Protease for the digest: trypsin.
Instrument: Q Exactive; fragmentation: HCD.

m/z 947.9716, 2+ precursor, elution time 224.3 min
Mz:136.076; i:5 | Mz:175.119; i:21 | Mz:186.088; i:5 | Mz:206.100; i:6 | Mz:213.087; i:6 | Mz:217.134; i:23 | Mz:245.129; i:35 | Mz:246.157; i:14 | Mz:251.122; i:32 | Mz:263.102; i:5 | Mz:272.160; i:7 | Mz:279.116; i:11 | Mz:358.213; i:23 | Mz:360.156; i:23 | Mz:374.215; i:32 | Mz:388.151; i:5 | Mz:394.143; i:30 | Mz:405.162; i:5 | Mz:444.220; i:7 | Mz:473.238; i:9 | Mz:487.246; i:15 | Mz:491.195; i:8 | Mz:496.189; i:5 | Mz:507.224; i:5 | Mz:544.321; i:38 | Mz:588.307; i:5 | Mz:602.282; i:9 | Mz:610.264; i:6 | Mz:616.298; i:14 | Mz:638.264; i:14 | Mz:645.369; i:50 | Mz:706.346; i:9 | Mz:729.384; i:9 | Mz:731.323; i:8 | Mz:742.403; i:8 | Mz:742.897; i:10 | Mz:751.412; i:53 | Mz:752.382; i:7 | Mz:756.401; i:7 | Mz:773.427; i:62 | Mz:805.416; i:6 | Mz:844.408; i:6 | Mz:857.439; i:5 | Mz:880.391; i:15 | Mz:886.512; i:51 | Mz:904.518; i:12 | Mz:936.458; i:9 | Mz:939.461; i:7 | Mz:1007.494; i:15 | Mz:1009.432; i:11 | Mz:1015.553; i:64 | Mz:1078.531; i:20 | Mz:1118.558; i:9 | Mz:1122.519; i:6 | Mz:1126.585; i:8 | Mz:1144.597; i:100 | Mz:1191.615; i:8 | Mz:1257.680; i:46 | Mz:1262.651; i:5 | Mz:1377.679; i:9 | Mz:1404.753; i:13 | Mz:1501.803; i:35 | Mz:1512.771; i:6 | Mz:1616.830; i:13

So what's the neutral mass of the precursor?
1893.929 Da, which is the difference m/z − 1.00728 multiplied by 2.

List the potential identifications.
MFDPFLEELQTGIQAR
Estimated confidence: 99%
Other contenders: none

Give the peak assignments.
y1 = 175.119; int DP = 213.087; int PF-CO = 217.134; int PF = 245.129; y2 = 246.157; a2 = 251.122; int FD = 263.102; int TGI = 272.160; b2 = 279.116; int PFL = 358.213; int FDP = 360.156; y3 = 374.215; b3 = 394.143; int DPFL = 473.238; b4 = 491.195; int FDPF = 507.224; y5 = 544.321; int PFLEE = 616.298; b5 = 638.264; y6 = 645.369; int PFLEEL = 729.384; y13-H2O^2 = 742.403; y13-NH3^2 = 742.897; y7-NH3 = 756.401; y7 = 773.427; b7 = 880.391; y8 = 886.512; parent-NH3^2 = 939.461; b8 = 1009.432; y9 = 1015.553; b9 = 1122.519; y10-H2O = 1126.585; y10 = 1144.597; y11 = 1257.680; y12 = 1404.753; y13 = 1501.803; y14 = 1616.830

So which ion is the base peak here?
m/z 1144.597 is due to y10, that is, the last 10 residues (EELQTGIQAR), charge 1+.

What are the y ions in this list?
y1, y2, y3, y5, y6, y7, y8, y9, y10, y11, y12, y13 and y14.

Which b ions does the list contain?
b2, b3, b4, b5, b7, b8 and b9.

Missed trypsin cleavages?
Missed sites: 0.